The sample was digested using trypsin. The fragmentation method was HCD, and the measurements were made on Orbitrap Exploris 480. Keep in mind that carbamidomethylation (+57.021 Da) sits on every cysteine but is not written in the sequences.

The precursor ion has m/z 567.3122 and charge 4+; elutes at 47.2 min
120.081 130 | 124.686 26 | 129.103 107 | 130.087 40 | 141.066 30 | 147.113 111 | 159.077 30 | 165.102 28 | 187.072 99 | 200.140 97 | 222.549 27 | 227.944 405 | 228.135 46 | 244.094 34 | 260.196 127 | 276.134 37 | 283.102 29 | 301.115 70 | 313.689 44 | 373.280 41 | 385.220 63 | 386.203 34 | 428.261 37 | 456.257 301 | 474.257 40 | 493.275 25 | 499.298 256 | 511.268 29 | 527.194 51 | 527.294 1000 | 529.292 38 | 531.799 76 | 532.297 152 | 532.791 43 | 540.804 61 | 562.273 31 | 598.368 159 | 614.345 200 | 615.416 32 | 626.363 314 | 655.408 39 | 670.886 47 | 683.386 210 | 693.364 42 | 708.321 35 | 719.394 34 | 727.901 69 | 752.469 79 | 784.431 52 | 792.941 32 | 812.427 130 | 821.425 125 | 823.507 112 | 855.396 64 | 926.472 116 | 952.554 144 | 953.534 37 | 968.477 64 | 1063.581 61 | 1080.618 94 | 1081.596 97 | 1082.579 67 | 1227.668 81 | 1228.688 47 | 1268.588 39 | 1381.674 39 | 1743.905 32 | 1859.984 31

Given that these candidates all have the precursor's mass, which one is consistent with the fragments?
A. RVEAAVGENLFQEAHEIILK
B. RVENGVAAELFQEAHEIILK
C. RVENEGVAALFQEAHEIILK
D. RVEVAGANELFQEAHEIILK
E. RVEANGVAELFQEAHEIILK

Option A: RVEAAVGENLFQEAHEIILK. b and y ions matched: 21 for A, 14 for B, 14 for C, 15 for D and 15 for E.

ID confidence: confident
Ions assigned:
  120.08 b2-17^2+
  129.10 y1-18
  130.09 y1-17
  147.11 y1
  159.08 int GE-28
  187.07 int GE
  200.14 int NL-28
  228.14 int NL
  244.09 int EN
  260.20 y2
  276.13 int FQ
  283.10 int GEN-18
  301.12 int GEN
  313.69 b6^2+
  373.28 y3
  385.22 b3
  428.26 a4
  456.26 b4
  493.28 int HEII
  499.30 a5
  511.27 b10-18^2+
  527.29 b5
  531.80 y9-18^2+
  532.30 y9-17^2+
  540.80 y9^2+
  598.37 a6
  614.35 y10^2+
  615.42 y5
  626.36 b6
  670.89 y11^2+
  683.39 b7
  719.39 y12-17^2+
  727.90 y12^2+
  752.47 y6
  784.43 a8
  812.43 b8
  823.51 y7
  926.47 b9
  952.55 y8
  1063.58 y9-17
  1080.62 y9
  1227.67 y10